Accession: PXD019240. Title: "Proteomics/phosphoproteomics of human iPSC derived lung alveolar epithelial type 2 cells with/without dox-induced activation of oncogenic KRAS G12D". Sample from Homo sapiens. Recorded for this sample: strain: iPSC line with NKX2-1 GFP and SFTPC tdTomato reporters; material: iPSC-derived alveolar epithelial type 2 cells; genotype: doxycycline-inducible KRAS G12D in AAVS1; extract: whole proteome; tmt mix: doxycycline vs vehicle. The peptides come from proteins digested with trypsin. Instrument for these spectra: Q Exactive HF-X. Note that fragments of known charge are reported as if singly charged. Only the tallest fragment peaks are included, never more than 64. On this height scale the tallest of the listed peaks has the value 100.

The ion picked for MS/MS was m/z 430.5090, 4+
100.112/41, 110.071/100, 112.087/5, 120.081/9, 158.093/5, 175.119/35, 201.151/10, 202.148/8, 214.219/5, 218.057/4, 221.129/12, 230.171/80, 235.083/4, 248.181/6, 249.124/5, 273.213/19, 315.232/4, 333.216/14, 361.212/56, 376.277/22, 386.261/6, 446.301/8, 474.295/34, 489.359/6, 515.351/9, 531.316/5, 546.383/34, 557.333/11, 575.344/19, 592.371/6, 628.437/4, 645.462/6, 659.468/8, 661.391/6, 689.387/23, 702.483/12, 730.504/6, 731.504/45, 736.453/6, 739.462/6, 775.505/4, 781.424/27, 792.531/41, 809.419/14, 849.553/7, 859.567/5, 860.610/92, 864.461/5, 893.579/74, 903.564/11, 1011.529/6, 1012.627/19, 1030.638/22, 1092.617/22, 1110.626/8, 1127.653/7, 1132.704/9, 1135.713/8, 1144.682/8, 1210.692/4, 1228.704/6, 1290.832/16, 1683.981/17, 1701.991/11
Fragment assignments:
- imm H, 110.07
- imm R-NH3, 112.09
- imm F, 120.08
- y1-NH3+, 158.09
- y1+, 175.12
- internal TF-CO, 221.13
- tag ion, 230.17
- internal TF, 249.12
- a1+, 333.22
- b1+, 361.21
- a2+, 446.30
- b2+, 474.30
- y2-NH3+, 515.35
- b3-H2O+, 557.33
- b3+, 575.34
- y3-NH3+, 628.44
- y3+, 645.46
- a4+, 661.39
- b4+, 689.39
- y4-NH3+, 775.51
- y4+, 792.53
- b5-NH3+, 809.42
- y5+, 893.58
- y6-H2O+, 1012.63
- y6+, 1030.64
- y7-NH3+, 1127.65
- y7+, 1144.68
- y8-NH3+, 1228.70
What it could be:
1. (tmt)-MLTNHTFIK(tmt)R - 0.99
PTMs: a TMT 6/10/11-plex tag on the N-terminus and a TMT 6/10/11-plex tag on K9
Chemical formula: C72[13C]8H133N19[15N]2O18S
Intensity explained: 56%
Protein match: Dual specificity mitogen-activated protein kinase kinase 2 (MAP2K2, P36507)